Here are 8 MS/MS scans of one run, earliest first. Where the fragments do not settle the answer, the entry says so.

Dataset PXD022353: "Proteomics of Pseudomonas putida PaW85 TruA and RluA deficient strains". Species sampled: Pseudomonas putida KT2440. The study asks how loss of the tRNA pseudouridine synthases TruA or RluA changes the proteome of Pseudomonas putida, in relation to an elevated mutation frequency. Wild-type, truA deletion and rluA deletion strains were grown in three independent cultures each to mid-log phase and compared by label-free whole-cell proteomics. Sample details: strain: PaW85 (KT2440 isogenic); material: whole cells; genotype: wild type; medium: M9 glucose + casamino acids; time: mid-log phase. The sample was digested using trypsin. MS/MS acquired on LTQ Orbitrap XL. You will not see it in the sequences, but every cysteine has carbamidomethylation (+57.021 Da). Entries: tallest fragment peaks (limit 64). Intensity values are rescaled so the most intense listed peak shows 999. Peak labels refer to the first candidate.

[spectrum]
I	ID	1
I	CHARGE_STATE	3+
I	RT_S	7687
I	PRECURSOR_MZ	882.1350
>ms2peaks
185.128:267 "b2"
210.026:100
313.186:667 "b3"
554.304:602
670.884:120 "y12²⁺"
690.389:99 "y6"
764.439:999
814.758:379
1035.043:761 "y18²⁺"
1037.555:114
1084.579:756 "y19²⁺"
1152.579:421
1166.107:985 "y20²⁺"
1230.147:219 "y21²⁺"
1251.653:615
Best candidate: ALQYVVDNDRESLTLVHKGNIMK at M+1 - 65%; or ALQYVVDNDRESLTIVHKGNIMK at M+1 - 25%
Mass alone cannot separate the I and L versions.

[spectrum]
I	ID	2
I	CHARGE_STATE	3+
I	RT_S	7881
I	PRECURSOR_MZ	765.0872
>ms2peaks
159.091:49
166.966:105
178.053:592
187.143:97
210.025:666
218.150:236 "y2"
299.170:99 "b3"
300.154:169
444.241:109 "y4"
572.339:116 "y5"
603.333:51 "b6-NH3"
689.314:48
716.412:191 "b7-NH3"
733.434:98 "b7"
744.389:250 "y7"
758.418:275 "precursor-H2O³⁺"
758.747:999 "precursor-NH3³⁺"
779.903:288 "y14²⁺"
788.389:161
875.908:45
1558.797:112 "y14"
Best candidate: QAVAHLIPFIEAEKGDKPEAK at M+2 - 90%
Matched intensity: 59%
Organism: Pseudomonas putida

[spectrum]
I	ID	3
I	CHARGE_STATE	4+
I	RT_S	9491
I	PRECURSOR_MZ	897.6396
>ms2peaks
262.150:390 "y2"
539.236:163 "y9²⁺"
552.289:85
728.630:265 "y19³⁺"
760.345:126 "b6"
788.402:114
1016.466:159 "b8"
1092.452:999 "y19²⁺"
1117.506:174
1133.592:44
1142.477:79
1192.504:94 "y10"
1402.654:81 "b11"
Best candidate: YRMPPDQQWTVPAGHYFMMGDNRDNSNDSR at M+2 - 60%; or another sequence or form - 40%

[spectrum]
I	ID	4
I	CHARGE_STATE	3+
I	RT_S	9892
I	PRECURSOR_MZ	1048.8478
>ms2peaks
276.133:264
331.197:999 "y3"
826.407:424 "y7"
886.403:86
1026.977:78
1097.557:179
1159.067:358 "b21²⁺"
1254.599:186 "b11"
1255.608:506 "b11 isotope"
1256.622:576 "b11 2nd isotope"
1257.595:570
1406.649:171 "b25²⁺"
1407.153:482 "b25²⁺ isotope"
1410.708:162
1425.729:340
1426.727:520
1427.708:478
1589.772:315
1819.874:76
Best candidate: KGPYLFYDAQASDRPVNEPPAPPWDPSK at M+2 - 55%; or another sequence or form - 45%

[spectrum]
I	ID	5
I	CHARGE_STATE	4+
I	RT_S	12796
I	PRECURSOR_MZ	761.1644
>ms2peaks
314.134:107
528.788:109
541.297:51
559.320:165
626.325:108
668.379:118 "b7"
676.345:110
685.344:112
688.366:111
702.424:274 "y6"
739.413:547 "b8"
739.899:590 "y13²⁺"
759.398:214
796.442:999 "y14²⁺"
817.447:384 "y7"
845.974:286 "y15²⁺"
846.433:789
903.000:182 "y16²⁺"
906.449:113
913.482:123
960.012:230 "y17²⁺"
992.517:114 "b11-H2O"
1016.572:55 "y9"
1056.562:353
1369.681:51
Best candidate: IPAPAAFAPSSLNNVLGEYLAKN[Deamidated]GKTQLR - 90%
Matched intensity: 60%
Organism: Pseudomonas putida

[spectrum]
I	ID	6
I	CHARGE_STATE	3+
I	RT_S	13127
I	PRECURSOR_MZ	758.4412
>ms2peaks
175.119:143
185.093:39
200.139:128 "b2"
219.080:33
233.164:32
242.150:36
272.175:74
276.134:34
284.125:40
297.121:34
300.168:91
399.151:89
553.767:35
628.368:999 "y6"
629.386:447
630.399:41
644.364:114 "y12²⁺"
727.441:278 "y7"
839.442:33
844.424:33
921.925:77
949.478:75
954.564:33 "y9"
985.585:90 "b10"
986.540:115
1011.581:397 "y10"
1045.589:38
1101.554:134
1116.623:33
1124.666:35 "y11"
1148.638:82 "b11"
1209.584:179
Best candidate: AKFIIVAGNAYLGNLVPELAAK at M+1 - 90%
Matched intensity: 53%
Organism: Pseudomonas putida

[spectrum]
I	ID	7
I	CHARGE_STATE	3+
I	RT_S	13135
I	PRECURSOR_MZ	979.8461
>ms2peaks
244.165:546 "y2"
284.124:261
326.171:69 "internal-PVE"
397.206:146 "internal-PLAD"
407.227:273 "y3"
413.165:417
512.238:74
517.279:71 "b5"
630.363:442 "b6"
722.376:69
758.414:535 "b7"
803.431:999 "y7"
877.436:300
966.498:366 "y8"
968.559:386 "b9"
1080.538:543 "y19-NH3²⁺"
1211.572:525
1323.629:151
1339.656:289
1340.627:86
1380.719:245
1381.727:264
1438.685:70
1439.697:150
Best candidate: FGLQAIQPLADAEVVEMRYPVEAYPK at M+3 - 90%
Matched intensity: 60%
Organism: Pseudomonas putida

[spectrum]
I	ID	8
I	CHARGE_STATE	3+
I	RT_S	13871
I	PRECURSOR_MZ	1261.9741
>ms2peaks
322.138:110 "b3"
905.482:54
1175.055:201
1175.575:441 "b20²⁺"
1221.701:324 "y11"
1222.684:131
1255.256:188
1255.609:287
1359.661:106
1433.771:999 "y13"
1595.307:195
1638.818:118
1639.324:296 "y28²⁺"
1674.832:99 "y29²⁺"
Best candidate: AYSIASPN[Deamidated]WEEHLEFFSIKVPDGPLTSQLQHLK at M+1 - 45%; or AYSIASPNWEEHLEFFSIKVPDGPLTSQLQHLK at M+2 - 10%; or another sequence or form - 45%
The extra dalton could be deamidation or an isotope peak.